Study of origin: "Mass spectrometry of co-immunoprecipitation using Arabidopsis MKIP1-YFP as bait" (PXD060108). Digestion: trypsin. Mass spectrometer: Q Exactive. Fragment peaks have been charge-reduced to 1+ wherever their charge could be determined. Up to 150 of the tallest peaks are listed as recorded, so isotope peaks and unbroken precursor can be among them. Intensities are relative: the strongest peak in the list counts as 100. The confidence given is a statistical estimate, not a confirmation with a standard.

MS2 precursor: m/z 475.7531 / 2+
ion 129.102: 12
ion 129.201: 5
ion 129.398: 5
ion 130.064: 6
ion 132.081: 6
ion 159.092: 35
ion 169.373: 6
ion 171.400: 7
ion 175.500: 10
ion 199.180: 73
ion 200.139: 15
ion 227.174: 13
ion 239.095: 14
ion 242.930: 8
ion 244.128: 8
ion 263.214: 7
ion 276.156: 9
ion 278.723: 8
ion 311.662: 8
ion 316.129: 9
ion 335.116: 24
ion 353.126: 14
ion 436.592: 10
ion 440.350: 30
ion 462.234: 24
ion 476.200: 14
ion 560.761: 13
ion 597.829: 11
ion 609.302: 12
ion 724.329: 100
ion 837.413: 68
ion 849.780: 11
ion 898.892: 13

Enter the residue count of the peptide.
The peptide is 7 residues long.

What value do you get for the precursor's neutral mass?
949.492 Da = 2 × (m/z − 1.00728).

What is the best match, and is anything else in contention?
1) ILDFWEK: near certain, 99%

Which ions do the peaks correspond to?
129.102: y1-H2O, 159.092: W immonium, 199.180: a2, 227.174: b2, 276.156: y2, 316.129: WE internal, 462.234: y3, 609.302: y4, 724.329: y5, 837.413: y6

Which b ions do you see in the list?
b2.

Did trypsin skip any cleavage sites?
None present.

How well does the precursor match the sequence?
The computed m/z is 475.7527; the error is therefore +0.8 ppm.